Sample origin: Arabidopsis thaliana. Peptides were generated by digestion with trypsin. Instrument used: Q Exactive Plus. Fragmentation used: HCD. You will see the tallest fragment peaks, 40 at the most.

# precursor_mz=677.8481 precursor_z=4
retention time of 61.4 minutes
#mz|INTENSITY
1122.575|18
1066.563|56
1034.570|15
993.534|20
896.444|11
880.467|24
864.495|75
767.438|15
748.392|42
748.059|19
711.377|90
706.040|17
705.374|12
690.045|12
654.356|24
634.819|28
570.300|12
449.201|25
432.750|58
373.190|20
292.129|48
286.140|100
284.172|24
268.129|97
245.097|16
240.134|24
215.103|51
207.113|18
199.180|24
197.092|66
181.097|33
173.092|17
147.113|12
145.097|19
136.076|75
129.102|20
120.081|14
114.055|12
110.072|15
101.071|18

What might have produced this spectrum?
[Acetyl]-ATAYQPM[Oxidation]KPGK[GG]AGLEEPLEQIHK, 90%; [Acetyl]-ATAYQPM[Oxidation]K[GG]PGKAGLEEPLEQIHK, 5%
The doubt is over which residue is modified.

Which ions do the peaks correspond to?
imm(Q) at 101.071, imm(H) at 110.072, b1 at 114.055, y1-18 at 129.102, imm(Y) at 136.076, internal TA-28 at 145.097, y1 at 147.113, internal TA at 173.092, b2-18 at 197.092, b2 at 215.103, internal PM[Oxidation] at 245.097, b3-18 at 268.129, y2 at 284.172, b3 at 286.140, internal YQ at 292.129, internal PM[Oxidation]K at 373.190, y7^2 at 432.750, b4 at 449.201, y5 at 654.356, y18^3 at 711.377, y6 at 767.438, y7 at 864.495, y15^2 at 880.467, y8 at 993.534, y18^2 at 1066.563, y9 at 1122.575